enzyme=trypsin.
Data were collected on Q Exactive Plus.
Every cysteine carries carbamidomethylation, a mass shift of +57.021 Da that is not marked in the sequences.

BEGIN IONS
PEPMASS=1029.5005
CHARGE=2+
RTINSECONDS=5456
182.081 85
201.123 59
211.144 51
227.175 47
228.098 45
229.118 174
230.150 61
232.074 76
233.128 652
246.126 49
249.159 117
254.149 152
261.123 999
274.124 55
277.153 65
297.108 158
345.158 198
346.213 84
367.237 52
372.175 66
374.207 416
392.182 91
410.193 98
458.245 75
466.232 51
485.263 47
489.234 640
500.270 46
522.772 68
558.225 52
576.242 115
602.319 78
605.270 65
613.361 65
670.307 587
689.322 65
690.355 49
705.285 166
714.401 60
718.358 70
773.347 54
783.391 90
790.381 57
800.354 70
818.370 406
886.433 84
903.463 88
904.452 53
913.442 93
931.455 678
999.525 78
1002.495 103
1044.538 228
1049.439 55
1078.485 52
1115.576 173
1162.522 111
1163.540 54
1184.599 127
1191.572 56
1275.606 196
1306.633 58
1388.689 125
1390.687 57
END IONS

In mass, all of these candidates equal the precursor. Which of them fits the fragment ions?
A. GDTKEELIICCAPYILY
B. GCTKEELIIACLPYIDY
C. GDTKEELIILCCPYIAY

The answer is B. The matched b and y ions number 3 for A, 15 for B and 3 for C.

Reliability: 0.99
Peaks accounted for: 182.08 -> y1, 297.11 -> y2, 345.16 -> internal IAC, 372.18 -> internal EEL, 374.21 -> internal LPY, 392.18 -> y3-H2O, 410.19 -> y3, 458.25 -> internal IIAC, 466.23 -> b8++, 485.26 -> internal EELI, 489.23 -> internal PYID, 500.27 -> internal KEEL, 522.77 -> b9++, 576.24 -> b5, 670.31 -> y5, 705.29 -> b6, 783.39 -> y6, 790.38 -> a7, 800.35 -> b7-H2O, 818.37 -> b7, 903.46 -> a8, 913.44 -> b8-H2O, 931.46 -> b8, 1044.54 -> b9, 1115.58 -> b10, 1275.61 -> b11, 1388.69 -> b12